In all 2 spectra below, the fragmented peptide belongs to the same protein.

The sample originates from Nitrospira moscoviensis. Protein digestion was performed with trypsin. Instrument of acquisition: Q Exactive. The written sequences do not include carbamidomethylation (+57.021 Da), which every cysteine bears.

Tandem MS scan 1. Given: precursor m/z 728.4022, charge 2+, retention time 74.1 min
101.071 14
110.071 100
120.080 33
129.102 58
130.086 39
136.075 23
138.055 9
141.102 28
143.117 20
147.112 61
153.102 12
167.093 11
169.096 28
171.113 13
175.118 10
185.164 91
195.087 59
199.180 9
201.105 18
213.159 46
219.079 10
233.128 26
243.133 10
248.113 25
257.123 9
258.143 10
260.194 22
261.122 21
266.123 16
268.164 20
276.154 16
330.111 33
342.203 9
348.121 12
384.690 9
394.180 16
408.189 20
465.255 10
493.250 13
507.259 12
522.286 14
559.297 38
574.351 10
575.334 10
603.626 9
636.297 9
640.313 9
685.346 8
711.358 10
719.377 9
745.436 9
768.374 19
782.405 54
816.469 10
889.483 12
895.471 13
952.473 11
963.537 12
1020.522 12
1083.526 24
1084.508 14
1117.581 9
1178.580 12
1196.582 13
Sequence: HGAQVFAGLSDLLK
Match probability: 90%
Ion assignments: 101.071 immonium Q, 110.071 immonium H, 120.080 immonium F, 129.102 y1-H2O, 130.086 y1-NH3, 147.112 y1, 167.093 a2, 195.087 b2, 248.113 b3-H2O, 257.123 internal-GAQ, 258.143 internal-GLS, 260.194 y2, 266.123 b3, 384.690 b8(2+), 394.180 b4, 465.255 a5, 493.250 b5, 575.334 y5, 640.313 b6, 711.358 b7, 719.377 p-H2O(2+), 745.436 y7, 768.374 b8, 816.469 y8, 963.537 y9, 1083.526 b11, 1178.580 b12-H2O, 1196.582 b12
Apparently also in the isolation window: VLEAM(ox)LPYFVEK (2+, m/z 727.88): 213.159 b2, 276.154 y2, 342.203 b3, 522.286 y4, 685.346 y5, 782.405 y6

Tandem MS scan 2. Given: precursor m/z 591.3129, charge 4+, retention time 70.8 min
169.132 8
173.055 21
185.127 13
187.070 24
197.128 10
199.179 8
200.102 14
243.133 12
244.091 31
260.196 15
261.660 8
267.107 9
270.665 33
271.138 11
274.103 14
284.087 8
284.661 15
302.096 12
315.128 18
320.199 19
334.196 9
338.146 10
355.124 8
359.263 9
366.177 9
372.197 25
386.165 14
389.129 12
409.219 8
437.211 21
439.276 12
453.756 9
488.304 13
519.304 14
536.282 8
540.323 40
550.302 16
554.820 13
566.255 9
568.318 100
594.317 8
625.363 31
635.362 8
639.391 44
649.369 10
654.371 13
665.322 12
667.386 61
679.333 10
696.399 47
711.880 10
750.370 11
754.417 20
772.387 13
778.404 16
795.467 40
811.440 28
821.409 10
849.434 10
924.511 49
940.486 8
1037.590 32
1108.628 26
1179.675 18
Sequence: TGGRPVVSGEDGAAALEVAHEVLK
Match probability: 99%
Ion assignments: 169.132 internal-PV-CO, 173.055 internal-DG, 185.127 internal-AL, 187.070 internal-GE, 197.128 internal-PV, 200.102 internal-GAA, 243.133 internal-LE, 244.091 internal-DGA, 260.196 y2, 267.107 internal-HE, 271.138 internal-GAAA, 274.103 internal-SGE, 284.087 internal-GED-H2O, 284.661 b6(2+), 302.096 internal-GED, 315.128 internal-DGAA, 334.196 b7(2+), 338.146 internal-AHE, 359.263 y3, 366.177 internal-HEV, 372.197 b4, 389.129 internal-SGED, 437.211 internal-EVAH, 453.756 y8-H2O(2+), 488.304 y4, 519.304 y9(2+), 540.323 a6, 550.302 b6-H2O, 554.820 y10(2+), 568.318 b6, 625.363 y5, 639.391 a7, 649.369 b7-H2O, 654.371 y13(2+), 667.386 b7, 696.399 y6, 711.880 y14(2+), 754.417 b8, 795.467 y7, 811.440 b9, 924.511 y8, 940.486 b10, 1037.590 y9, 1108.628 y10, 1179.675 y11

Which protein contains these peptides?
Putative Oxidoreductase, Gfo/Idh/MocA family (NITMOv2_3534, A0A0K2GG66).

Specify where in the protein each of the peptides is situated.
HGAQVFAGLSDLLK (48-61), TGGRPVVSGEDGAAALEVAHEVLK (282-305).

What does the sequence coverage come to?
Sequence coverage: 38/317 residues, 12%.